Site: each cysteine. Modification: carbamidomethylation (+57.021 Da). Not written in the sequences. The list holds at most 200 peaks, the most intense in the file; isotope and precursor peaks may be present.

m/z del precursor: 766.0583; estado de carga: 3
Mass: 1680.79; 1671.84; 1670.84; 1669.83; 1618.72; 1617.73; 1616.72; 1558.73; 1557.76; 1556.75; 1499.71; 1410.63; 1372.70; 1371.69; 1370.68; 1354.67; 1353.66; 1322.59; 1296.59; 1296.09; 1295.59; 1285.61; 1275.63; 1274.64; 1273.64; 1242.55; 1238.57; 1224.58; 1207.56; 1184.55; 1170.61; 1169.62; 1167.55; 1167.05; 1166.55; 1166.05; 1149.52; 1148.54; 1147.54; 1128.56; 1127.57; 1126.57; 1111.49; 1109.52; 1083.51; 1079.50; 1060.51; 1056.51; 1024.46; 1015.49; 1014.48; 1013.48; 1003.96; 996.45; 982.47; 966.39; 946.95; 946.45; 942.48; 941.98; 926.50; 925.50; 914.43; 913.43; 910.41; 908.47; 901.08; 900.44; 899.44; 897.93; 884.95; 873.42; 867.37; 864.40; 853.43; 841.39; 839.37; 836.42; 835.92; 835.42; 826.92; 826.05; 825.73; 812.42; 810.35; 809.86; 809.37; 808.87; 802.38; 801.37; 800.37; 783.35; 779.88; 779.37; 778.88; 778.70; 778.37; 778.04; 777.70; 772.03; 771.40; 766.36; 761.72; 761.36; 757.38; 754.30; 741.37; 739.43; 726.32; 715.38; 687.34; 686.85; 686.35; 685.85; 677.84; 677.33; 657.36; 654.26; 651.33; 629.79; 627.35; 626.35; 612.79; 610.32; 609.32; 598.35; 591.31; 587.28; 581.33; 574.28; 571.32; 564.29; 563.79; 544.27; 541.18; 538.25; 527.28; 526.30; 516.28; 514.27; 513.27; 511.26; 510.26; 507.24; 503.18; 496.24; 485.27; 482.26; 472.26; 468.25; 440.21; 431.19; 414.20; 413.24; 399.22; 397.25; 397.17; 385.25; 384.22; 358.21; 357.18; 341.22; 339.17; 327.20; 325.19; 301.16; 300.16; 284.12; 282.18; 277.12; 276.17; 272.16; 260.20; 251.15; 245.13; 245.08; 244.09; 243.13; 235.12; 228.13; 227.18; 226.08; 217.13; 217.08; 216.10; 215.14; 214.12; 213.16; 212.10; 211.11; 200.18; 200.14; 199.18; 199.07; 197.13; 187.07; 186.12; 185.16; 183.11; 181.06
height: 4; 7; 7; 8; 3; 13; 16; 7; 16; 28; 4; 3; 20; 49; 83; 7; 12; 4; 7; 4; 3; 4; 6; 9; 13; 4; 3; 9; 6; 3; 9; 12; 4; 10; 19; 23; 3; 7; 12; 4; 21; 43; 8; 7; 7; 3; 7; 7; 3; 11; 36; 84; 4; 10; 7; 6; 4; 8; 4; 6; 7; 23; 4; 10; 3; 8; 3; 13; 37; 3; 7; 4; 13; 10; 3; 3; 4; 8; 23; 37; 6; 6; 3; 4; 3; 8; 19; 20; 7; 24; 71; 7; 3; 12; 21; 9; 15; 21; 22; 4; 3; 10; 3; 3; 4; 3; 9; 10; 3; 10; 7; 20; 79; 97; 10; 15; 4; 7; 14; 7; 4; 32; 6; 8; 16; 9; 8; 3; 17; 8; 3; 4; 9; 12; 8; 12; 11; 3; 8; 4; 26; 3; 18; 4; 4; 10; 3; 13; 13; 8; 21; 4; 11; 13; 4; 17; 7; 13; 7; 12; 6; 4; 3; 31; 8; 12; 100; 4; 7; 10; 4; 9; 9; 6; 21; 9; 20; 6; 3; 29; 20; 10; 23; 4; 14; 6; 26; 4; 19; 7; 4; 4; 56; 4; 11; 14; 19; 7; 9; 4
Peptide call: LGEINVIGEPFLNVNCEHIK isolated at M+1
How sure: 90%
Other candidates: none found
Chemical formula: C102H163N27O31S | Explained intensity: 63% | Cleavages seen: 14 of 19
Ions assigned:
- 185.16: int(VI-CO)
- 186.12: int(NV-CO)
- 187.07: int(GE)
- 200.14: int(IN-CO)
- 213.16: int(VI)
- 214.12: int(NV)
- 215.14: int(EI-CO)
- 217.13: int(PF-CO)
- 228.13: int(IN)
- 243.13: int(EI)
- 245.13: int(PF)
- 251.15: int(HI)
- 260.20: y_2
- 272.16: a_3
- 284.12: int(GEP)
- 300.16: b_3
- 301.16: b_3 13C
- 327.20: int(INV)
- 339.17: int(EIN-H2O)
- 357.18: int(EIN)
- 358.21: int(PFL)
- 384.22: int(NVIG)
- 385.25: a_4
- 397.25: y_3
- 399.22: int(VIGE)
- 413.24: b_4
- 414.20: int(GEIN)
- 431.19: int(GEPF)
- 472.26: int(PFLN)
- 507.24: y_8++
- 510.26: b_5-NH3
- 511.26: b_5-NH3 13C
- 526.30: y_4
- 527.28: b_5
- 541.18: int(NCEH)
- 563.79: y_9++
- 564.29: y_9++ 13C
- 571.32: int(PFLNV)
- 598.35: a_6
- 609.32: b_6-NH3
- 626.35: b_6
- 627.35: b_6 13C
- 677.33: y_11-NH3++
- 677.84: y_11-NH3++ 13C
- 685.85: y_11++
- 686.35: y_11++ 13C
- 686.85: y_11++ 13C2
- 739.43: b_7
- 741.37: y_12-H2O++
- 778.88: y_13++
- 779.37: y_13++ 13C
- 779.88: y_13++ 13C2
- 800.37: y_6
- 801.37: y_6 13C
- 802.38: y_6 13C2
- 835.42: y_14++
- 835.92: y_14++ 13C
- 836.42: y_14++ 13C2
- 884.95: y_15++
- 899.44: y_7
- 900.44: y_7 13C
- 908.47: b_9-NH3
- 925.50: b_9
- 926.50: b_9 13C
- 941.98: y_16++
- 942.48: y_16++ 13C
- 996.45: y_8-NH3
- 1013.48: y_8
- 1014.48: y_8 13C
- 1015.49: y_8 13C2
- 1126.57: y_9
- 1127.57: y_9 13C
- 1128.56: y_9 13C2
- 1169.62: b_11
- 1170.61: b_11 13C
- 1273.64: y_10
- 1274.64: y_10 13C
- 1275.63: y_10 13C2
- 1353.66: y_11-NH3
- 1354.67: y_11-NH3 13C
- 1370.68: y_11
- 1371.69: y_11 13C
- 1372.70: y_11 13C2
- 1556.75: y_13
- 1557.76: y_13 13C
- 1669.83: y_14
- 1670.84: y_14 13C
- 1671.84: y_14 13C2

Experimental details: The sample is from Homo sapiens. The sample: material: cell lysate tryptic digest; method: 1D RP UHPLC-MS/MS, 240 min gradient. The peptides come from proteins digested with trypsin. Tandem mass spectra were obtained by HCD.